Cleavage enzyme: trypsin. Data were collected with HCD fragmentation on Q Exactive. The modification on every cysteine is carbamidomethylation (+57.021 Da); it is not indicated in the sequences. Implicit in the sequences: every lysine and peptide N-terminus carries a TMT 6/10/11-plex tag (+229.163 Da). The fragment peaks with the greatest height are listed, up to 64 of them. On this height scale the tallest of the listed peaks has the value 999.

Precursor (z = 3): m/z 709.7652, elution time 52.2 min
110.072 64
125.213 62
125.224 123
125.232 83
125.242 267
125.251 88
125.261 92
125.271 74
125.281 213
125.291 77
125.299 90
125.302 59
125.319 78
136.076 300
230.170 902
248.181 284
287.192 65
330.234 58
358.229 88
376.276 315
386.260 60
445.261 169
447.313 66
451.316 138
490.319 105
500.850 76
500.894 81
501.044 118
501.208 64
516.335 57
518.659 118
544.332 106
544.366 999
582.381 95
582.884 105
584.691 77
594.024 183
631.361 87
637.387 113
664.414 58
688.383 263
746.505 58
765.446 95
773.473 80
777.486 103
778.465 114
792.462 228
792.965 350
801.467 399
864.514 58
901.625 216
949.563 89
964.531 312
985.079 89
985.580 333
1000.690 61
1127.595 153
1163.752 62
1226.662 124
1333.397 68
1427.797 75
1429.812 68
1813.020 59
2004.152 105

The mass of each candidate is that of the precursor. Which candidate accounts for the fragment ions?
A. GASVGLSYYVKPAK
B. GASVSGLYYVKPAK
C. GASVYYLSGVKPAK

Choose B, GASVSGLYYVKPAK. b and y ions matched in the spectrum: 18 for A, 20 for B and 14 for C.

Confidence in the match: very strong, 99%
Labelled peaks: 136.076 -> Y immonium, 230.170 -> whole tag, 287.192 -> b1, 330.234 -> a2, 358.229 -> b2, 376.276 -> y1, 445.261 -> b3, 447.313 -> y2, 451.316 -> y4++, 500.850 -> y5++, 516.335 -> a4, 544.332 -> b4, 544.366 -> y3, 582.381 -> y6++, 582.884 -> y6++ isotope, 631.361 -> b5, 688.383 -> b6, 773.473 -> a7, 792.462 -> b11++, 792.965 -> b11++ isotope, 801.467 -> b7, 901.625 -> y4, 964.531 -> b8, 1000.690 -> y5, 1127.595 -> b9, 1163.752 -> y6, 1226.662 -> b10